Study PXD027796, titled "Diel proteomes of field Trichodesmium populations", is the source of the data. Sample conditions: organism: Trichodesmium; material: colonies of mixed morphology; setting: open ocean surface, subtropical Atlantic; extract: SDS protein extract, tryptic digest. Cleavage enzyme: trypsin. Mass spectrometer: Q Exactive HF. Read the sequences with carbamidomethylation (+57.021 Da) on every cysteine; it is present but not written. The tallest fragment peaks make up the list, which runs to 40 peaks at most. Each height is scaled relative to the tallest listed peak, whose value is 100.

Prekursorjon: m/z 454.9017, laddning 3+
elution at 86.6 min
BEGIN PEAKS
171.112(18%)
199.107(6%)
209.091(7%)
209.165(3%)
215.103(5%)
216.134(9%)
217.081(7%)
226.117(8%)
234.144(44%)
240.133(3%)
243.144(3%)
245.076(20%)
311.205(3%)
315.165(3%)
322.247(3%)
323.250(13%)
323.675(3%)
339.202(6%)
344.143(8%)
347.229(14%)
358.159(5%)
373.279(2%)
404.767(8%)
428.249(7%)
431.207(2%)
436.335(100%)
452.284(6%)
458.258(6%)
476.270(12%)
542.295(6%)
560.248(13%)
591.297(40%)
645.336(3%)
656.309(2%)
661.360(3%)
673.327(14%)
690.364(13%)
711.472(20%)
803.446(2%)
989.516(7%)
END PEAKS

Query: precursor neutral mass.
It comes to 1361.683 Da, via (m/z − 1.00728) × 3.

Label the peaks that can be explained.
y2+ at 234.14, y3+ at 347.23, y4+ at 476.27, y5+ at 591.30, y6+ at 690.36, y7+ at 803.45, y9+ at 989.52, b4+ at 431.21, b5+ at 560.25, b6+ at 673.33, y2-H2O+ at 216.13, y4-H2O+ at 458.26, b6-NH3+ at 656.31, a6+ at 645.34, internal KGE at 315.17, internal VDE at 344.14, internal DEI at 358.16, internal KGEL at 428.25

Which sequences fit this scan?
- MNKGELVDEISK: very high

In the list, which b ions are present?
b4, b5 and b6.

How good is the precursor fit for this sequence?
Theoretical m/z 454.9026; mass error -2.0 ppm.

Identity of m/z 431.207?
At m/z 431.207: b4+, corresponding to the first 4 residues (MNKG), charge 1+.

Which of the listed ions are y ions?
y2, y3, y4, y5, y6, y7 and y9.